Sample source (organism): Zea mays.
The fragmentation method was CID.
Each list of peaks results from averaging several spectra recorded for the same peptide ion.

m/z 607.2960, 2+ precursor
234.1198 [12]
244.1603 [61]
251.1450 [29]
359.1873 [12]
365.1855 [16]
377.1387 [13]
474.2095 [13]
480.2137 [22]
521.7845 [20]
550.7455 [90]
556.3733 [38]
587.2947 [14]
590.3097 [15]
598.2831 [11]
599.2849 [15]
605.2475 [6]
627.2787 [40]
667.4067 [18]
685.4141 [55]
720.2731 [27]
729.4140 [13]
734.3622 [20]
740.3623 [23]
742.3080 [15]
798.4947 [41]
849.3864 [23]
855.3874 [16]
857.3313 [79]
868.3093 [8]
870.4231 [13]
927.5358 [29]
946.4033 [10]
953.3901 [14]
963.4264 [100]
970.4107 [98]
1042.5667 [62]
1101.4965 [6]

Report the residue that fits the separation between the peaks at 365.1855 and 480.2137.
The difference is 115.0282, which corresponds to aspartate (D), residue mass 115.0269.

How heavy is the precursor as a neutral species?
By the relation M = (m/z − 1.00728) × 2, M is 1212.577 Da.

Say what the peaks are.
244.1603 is y2 | 359.1873 is y3 | 474.2095 is y4 | 587.2947 is y5 | 734.3622 is y6 | 849.3864 is y7 | 963.4264 is y8 | 550.7455 is y9++ | 251.1450 is b2 | 365.1855 is b3 | 480.2137 is b4 | 627.2787 is b5 | 740.3623 is b6 | 855.3874 is b7 | 970.4107 is b8 | 946.4033 is y8-NH3 | 953.3901 is b8-NH3 | 599.2849 is a5 | 598.2831 is parent-H2O++ | 377.1387 is int(NDF)

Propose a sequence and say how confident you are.
IHNDFIDDPK (almost certain, 99%)

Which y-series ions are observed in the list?
y2, y3, y4, y5, y6, y7, y8 and y9.

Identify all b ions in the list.
b2, b3, b4, b5, b6, b7 and b8.

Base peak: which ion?
m/z 963.4264 is due to y8, that is, the last 8 residues (NDFIDDPK), charge 1+.